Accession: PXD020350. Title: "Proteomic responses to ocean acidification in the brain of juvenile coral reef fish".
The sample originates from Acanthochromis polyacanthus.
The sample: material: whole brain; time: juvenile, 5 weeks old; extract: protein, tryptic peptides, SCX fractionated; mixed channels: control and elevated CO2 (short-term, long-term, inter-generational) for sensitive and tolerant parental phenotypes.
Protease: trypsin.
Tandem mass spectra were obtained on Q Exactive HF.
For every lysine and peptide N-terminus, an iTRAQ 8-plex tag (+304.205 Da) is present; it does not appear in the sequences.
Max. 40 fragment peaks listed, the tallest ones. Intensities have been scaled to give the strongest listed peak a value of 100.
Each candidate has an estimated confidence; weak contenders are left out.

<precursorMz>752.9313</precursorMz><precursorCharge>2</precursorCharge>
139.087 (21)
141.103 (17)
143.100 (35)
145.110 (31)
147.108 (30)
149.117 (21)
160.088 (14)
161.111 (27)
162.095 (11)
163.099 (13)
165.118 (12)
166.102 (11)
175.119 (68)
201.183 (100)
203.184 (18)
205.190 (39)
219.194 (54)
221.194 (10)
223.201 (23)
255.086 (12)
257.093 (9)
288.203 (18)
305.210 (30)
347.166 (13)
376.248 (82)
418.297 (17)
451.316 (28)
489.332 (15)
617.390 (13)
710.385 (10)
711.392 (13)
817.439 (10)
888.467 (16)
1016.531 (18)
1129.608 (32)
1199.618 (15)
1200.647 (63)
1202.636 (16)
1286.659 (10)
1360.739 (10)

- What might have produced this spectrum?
  ALQASALNAWR (firm)

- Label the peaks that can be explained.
  y1 = 175.119, y7 = 817.439, y8 = 888.467, y9 = 1016.531, y10 = 1129.608, b1 = 376.248, b2 = 489.332, b3 = 617.390, cleaved tag = 305.210

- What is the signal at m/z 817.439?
  For m/z 817.439, the assignment is y7: the last 7 residues (SALNAWR), charge 1+.

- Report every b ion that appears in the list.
  b1, b2 and b3.

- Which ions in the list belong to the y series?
  y1, y7, y8, y9 and y10.

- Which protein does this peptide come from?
  Fructose-bisphosphate aldolase (A0A3Q1ERN4), residues 305 to 315.